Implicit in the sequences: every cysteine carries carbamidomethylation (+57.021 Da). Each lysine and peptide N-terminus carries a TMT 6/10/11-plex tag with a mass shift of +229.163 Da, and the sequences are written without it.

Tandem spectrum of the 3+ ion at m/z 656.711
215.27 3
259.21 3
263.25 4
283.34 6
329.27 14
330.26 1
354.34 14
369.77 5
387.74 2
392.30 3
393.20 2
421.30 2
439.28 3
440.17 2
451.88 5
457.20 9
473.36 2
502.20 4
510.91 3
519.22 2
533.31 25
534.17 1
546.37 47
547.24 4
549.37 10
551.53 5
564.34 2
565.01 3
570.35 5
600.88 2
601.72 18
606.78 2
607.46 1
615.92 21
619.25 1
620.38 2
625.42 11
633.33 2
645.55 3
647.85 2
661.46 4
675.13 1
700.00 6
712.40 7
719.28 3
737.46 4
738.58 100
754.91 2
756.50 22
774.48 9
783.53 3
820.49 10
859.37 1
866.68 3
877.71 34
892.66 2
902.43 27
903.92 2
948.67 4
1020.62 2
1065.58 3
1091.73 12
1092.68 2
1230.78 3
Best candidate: QAPVIPGQAPPLIQYF
Assignment confidence: 99%
Other contenders: none
PTMs: only the fixed ones | Molecular formula: C92[13C]4H147N20[15N]O23 | Explained intensity: 60% | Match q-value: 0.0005 | Protein match: Clathrin heavy chain (PAPYR_10260, A0ABQ8U846) | Position in protein: 394-409 | Organism: Paratrimastix pyriformis | Neutral mass: 1967.111 Da | Peptide ends: one end was not made by the enzyme
Assignments: y2 = 329.27, y3-H2O = 439.28, y3 = 457.20, b8²⁺ = 510.91, b9²⁺ = 546.37, y4 = 570.35, b4 = 625.42, b12²⁺ = 700.00, b5 = 738.58, b13²⁺ = 756.50, b14²⁺ = 820.49, y7 = 877.71, b7 = 892.66, b15²⁺ = 902.43, y8 = 948.67, b9 = 1091.73, b9 iso1 = 1092.68, y11 = 1230.78

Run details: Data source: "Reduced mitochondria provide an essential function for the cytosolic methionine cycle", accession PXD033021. Biological source: Paratrimastix pyriformis. Experimental condition: material: cells; tmt channels: differential centrifugation subcellular fractions (LOPIT). Proteins were digested with trypsin. Run on Orbitrap Fusion, fragmented with CID. Fragment masses are of low resolution, good to about 0.5 m/z.